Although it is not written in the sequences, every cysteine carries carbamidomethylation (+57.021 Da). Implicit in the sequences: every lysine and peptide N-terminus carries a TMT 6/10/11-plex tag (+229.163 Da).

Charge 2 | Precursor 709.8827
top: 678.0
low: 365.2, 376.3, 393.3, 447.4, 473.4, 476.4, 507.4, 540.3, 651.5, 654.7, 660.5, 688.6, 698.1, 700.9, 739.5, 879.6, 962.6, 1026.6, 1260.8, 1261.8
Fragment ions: y1 = 376.3, y2 = 507.4, y5 = 879.6, b1 = 393.3, b2 = 540.3, parent-H2O++ = 700.9
Proposed sequence: YM[Oxidation]PQFMK [90%]
PTMs: oxidation on M2 | Formula: C60[13C]8H105N11[15N]2O15S2 | Calculated monoisotopic mass: 1417.7504 Da | Backbone bonds with an ion: 4 of 6 | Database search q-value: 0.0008 | From protein: Oligoribonuclease, mitochondrial (REXO2, Q9Y3B8) | Protein positions: 154-160 | Measured neutral mass: 1417.751 Da

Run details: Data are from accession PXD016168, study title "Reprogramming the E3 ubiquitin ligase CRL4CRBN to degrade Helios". Biological source: Homo sapiens. The protease used was trypsin. Mass spectrometer: Orbitrap Fusion Lumos. Fragmentation method: CID. Fragment masses are of low resolution, good to about 0.5 m/z.